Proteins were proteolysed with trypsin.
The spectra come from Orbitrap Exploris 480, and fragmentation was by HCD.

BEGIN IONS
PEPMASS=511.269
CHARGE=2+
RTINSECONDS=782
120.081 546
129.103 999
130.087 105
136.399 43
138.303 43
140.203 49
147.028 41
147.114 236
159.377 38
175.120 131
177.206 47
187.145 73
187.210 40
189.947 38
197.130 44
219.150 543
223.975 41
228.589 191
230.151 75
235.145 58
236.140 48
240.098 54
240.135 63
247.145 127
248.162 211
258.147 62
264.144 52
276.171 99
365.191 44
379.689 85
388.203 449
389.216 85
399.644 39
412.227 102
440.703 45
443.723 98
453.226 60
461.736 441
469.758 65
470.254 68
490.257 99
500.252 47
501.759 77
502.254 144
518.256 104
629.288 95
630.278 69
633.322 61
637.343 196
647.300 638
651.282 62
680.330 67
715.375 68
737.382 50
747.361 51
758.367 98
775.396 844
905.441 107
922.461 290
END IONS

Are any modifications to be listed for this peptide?
None.

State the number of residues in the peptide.
8 residues.

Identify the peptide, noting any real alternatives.
* VFKEENQK 0.99

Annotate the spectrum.
120.081 -> imm. F, 129.103 -> y1-H2O, 130.087 -> y1-NH3, 147.114 -> y1, 219.150 -> a2, 247.145 -> b2, 258.147 -> y2-NH3, 276.171 -> internal-FK, 379.689 -> y6-NH3(2+), 388.203 -> y6(2+), 389.216 -> y3, 453.226 -> y7-NH3(2+), 461.736 -> y7(2+), 500.252 -> y4-H2O, 518.256 -> y4, 629.288 -> y5-H2O, 630.278 -> y5-NH3, 633.322 -> b5, 647.300 -> y5, 747.361 -> b6, 758.367 -> y6-NH3, 775.396 -> y6, 905.441 -> y7-NH3, 922.461 -> y7

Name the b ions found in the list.
b2, b5 and b6.

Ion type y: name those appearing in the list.
y1, y3, y4, y5, y6 and y7.

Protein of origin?
Bcl-2-associated transcription factor 1 (BCLAF1, Q9NYF8), residues 674 to 681.